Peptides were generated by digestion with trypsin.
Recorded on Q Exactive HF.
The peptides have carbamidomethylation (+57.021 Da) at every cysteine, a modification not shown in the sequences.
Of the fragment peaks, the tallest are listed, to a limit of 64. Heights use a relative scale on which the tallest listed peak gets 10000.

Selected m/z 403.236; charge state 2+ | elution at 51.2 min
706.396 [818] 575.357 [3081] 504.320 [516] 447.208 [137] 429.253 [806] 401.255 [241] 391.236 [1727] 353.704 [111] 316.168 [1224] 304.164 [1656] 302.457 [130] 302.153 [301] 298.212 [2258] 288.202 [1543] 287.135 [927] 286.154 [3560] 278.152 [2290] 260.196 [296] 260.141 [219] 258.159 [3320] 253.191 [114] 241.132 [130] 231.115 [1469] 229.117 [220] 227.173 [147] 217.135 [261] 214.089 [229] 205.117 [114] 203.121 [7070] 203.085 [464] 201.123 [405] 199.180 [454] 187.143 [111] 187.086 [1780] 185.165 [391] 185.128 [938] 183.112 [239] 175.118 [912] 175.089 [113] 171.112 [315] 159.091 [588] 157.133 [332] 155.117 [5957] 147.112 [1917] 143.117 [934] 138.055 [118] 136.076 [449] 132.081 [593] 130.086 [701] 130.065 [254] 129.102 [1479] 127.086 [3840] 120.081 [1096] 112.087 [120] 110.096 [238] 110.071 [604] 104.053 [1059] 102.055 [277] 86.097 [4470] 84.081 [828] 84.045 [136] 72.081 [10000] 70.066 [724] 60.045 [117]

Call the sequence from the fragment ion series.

The precursor appears at m/z 403.236 with charge 2+; its neutral mass is 804.457 Da.

Stepping through the y ions from the C-terminus, beginning from water plus a proton (19.018):
y1 147.112: +128.094 = K
y2 278.152: +131.040 = M
y3 391.236: +113.084 = L/I
y4 504.320: +113.084 = L/I
y5 575.357: +71.037 = A
y6 706.396: +131.039 = M
Remainder from the last y ion to MH+: 99.07 = V

b-ion ladder, read starting at the N-terminus, from a single proton (1.007):
b2 231.115: +230.108 = maybe E + T, or M + V; order not shown
b3 302.153: +71.038 = A

Peptide match VMAILMK; calc. mass 804.460 Da. Note that the steps do not separate L from I.

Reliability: almost certain
Assigned peaks: 72.081 [imm(V)], 84.081 [imm(K-NH3)], 86.097 [imm(L/I)], 104.053 [imm(M)], 129.102 [y1-H2O], 130.086 [y1-NH3], 147.112 [y1], 157.133 [AI-CO internal], 175.089 [MA-CO internal], 185.128 [AI internal], 199.180 [IL-CO internal], 203.085 [MA internal], 203.121 [a2], 227.173 [IL internal], 231.115 [b2], 260.141 [y2-H2O], 278.152 [y2], 298.212 [AIL internal], 302.153 [b3], 316.168 [MAI internal], 353.704 [y6 2+], 391.236 [y3], 429.253 [MAIL internal], 504.320 [y4], 575.357 [y5], 706.396 [y6]